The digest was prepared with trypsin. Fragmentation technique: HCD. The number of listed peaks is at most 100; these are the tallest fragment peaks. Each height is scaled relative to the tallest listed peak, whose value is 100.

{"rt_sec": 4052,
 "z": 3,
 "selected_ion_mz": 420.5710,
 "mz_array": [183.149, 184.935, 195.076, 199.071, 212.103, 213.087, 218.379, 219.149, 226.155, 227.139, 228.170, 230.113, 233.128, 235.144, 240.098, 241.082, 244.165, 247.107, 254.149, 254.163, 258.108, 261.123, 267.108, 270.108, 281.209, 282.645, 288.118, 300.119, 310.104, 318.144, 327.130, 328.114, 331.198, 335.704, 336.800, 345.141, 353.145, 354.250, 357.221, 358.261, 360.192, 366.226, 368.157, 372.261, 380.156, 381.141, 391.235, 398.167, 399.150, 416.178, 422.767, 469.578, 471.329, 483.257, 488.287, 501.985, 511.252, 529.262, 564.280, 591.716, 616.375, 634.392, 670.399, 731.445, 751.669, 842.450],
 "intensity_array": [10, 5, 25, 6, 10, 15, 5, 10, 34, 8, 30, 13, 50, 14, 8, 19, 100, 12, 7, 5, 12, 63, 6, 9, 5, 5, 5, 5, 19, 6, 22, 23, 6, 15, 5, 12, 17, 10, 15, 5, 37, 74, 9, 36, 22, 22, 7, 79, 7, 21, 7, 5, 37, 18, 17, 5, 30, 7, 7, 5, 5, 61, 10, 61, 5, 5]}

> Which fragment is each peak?
y2-H2O: 226.155
y2-NH3: 227.139
int(VK): 228.170
a2: 230.113
int(PY-CO): 233.128
b2-H2O: 240.098
b2-NH3: 241.082
y2: 244.165
b2: 258.108
int(PY): 261.123
int(ESA-H2O): 270.108
int(ESA): 288.118
b3-H2O: 327.130
b3-NH3: 328.114
b3: 345.141
y3-H2O: 354.250
int(PYV): 360.192
y6++: 366.226
y3: 372.261
int(YVK): 391.235
b4-H2O: 398.167
b4-NH3: 399.150
b4: 416.178
y7++: 422.767
y4: 471.329
int(PYVK): 488.287
b5-H2O: 511.252
b5: 529.262
y5: 634.392
y6: 731.445

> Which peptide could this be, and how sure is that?
1. QESALPYVKPK, probability 99%

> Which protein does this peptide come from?
Photosystem P840 reaction center iron-sulfur protein (pscB, Q8KAY1), residues 77 to 87.

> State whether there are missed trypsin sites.
Missed sites: 0.